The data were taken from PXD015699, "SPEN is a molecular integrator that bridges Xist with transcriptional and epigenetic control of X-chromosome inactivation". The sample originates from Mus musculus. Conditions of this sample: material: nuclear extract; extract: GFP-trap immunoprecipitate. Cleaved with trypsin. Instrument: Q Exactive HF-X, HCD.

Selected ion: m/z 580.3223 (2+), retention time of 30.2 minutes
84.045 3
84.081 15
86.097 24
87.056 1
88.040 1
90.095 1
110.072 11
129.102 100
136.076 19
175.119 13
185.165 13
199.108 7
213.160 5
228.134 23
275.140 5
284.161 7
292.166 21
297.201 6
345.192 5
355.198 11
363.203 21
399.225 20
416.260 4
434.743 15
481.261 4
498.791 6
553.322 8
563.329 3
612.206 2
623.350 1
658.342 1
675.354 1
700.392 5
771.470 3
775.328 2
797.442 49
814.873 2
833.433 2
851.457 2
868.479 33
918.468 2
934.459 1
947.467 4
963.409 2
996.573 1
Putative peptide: YKAPFHQLR - 99%
Molecular formula: C55H82N16O12
Calculated mass: 1158.6298 Da
Intensity explained: 58%
Residues whose order the peaks leave open: Q7-L8
Fragment assignments: y6 = 797.442, y7 = 868.479, imm(L/I) = 86.097, b3 = 363.203, b2 = 292.166, y6²⁺ = 399.225, imm(Y) = 136.076, y7²⁺ = 434.743, imm(K-NH3) = 84.081, y1 = 175.119, imm(H) = 110.072, y4 = 553.322, y8²⁺ = 498.791, b3-H2O = 345.192, y5 = 700.392, b2-NH3 = 275.140, y3 = 416.260, imm(Q-NH3) = 84.045, y7-NH3 = 851.457, y8 = 996.573